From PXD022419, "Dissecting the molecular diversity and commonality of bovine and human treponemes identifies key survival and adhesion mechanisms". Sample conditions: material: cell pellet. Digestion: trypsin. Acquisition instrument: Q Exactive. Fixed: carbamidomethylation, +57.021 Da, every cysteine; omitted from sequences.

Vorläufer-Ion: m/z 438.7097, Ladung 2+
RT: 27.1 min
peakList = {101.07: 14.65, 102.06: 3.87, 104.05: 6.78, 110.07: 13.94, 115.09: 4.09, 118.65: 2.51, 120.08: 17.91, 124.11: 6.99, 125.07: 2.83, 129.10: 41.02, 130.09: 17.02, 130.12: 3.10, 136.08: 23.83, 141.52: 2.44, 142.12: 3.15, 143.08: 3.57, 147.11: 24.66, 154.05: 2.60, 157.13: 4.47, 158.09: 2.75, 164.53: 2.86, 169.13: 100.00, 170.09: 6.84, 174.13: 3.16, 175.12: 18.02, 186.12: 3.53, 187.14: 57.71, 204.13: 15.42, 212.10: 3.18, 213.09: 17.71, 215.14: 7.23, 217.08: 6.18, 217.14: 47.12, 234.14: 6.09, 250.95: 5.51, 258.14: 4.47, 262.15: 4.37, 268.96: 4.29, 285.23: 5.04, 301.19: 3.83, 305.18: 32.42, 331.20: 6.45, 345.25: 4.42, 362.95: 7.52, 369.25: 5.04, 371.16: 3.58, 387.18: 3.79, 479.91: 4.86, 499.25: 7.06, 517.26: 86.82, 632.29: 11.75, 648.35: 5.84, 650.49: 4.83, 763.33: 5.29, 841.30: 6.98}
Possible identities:
1. LMDPDTGK 99%
PTMs: none; Molecular formula: C36H61N9O14S; Share of listed intensity explained: 41%; Source protein: Coenzyme F420:L-glutamate ligase-like domain-containing protein (HMPREF9195_01228, A0AA87TF00); Precursor neutral mass: 875.405 Da
Ions assigned: 104.05 (imm. M), 129.10 (y1-H2O), 130.09 (y1-NH3), 147.11 (y1), 186.12 (y2-H2O), 204.13 (y2), 217.14 (a2), 305.18 (y3), 499.25 (y5-H2O), 517.26 (y5), 632.29 (y6), 763.33 (y7)